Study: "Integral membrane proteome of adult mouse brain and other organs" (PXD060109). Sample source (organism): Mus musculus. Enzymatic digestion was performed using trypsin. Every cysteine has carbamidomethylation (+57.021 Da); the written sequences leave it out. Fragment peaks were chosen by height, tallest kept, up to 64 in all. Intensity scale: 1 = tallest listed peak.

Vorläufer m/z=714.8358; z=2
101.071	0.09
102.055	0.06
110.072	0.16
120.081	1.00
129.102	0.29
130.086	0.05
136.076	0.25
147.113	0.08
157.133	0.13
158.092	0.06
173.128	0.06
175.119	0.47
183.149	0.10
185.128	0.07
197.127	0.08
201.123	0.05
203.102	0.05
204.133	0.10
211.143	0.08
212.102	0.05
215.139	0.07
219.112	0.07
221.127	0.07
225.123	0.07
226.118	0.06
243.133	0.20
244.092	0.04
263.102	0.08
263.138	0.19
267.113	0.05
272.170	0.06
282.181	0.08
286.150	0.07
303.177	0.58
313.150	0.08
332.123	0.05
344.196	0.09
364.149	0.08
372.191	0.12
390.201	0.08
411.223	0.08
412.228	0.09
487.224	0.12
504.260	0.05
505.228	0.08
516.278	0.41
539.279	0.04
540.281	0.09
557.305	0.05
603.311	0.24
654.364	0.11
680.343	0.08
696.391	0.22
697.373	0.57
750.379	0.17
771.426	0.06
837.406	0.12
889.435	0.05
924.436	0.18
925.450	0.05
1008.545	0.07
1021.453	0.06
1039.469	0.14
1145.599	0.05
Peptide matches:
* (+27.99)-LTFDSSFSPNTGK [medium, 80%]
* LT(+27.99)FDSSFSPNTGK [very low, 10%]
Source protein: Non-selective voltage-gated ion channel VDAC1 (Vdac1, Q60932); Species: Mus musculus; Measured neutral mass: 1427.657 Da
Labelled peaks, assuming the first: imm. F (120.081); y1-H2O (129.102); y1-NH3 (130.086); y1 (147.113); y2 (204.133); a2 (215.139); b2-H2O (225.123); b2 (243.133); int(PNT) (313.150); int(TFD) (364.149); b3-H2O (372.191); b3 (390.201); b4-H2O (487.224); b4 (505.228); y5 (516.278); y6 (603.311); y7 (750.379); y8 (837.406); y9 (924.436); y10-H2O (1021.453); y10 (1039.469)